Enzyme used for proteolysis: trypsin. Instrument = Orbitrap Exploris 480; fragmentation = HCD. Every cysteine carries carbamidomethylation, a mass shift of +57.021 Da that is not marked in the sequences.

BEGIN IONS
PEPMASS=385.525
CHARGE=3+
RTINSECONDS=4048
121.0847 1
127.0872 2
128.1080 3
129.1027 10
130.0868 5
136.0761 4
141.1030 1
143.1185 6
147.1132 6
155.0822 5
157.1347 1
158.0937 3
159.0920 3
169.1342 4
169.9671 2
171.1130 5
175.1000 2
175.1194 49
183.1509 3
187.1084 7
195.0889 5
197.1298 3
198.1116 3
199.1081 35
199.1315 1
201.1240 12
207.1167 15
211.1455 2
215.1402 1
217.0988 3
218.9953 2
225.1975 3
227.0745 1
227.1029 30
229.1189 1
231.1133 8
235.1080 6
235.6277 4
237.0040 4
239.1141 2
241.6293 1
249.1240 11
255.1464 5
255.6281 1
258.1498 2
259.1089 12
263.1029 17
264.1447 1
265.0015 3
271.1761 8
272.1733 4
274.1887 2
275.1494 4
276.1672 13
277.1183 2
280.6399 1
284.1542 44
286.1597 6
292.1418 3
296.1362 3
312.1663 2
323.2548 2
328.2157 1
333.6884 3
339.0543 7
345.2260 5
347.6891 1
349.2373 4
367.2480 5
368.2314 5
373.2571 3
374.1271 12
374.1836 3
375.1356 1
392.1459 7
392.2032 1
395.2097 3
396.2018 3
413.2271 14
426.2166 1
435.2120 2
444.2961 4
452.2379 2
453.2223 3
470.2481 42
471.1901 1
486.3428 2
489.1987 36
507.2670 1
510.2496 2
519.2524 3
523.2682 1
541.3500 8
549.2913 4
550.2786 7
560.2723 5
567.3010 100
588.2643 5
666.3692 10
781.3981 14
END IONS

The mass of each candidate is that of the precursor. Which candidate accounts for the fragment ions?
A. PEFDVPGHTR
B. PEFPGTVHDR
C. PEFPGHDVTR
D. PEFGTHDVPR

Option A: PEFDVPGHTR. b and y ions matched to peaks: 14 for A, 3 for B, 4 for C and 5 for D.

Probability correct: 0.99
Peak annotations:
y1 175.1194
y2 276.1672
y3 413.2271
y3^2 207.1167
y4 470.2481
y4^2 235.6277
y5 567.3010
y5^2 284.1542
y6 666.3692
y6^2 333.6884
y7 781.3981
b2 227.1029
b4 489.1987
b5 588.2643
y1-17 158.0937
y3-17 396.2018
y3-18^2 198.1116
y4-18 452.2379
y4-17 453.2223
y5-18 549.2913
y5-17 550.2786
y5-18^2 275.1494
b4-18 471.1901
a2 199.1081
a5 560.2723
internal-PG-28 127.0872
internal-PG 155.0822
internal-VP-28 169.1342
internal-GH 195.0889
internal-VP 197.1298
internal-FD-28 235.1080
internal-HT 239.1141
internal-EF-28 249.1240
internal-EF-18 259.1089
internal-FD 263.1029
internal-EF 277.1183
internal-PGH 292.1418
internal-GHT 296.1362
internal-EFD 392.1459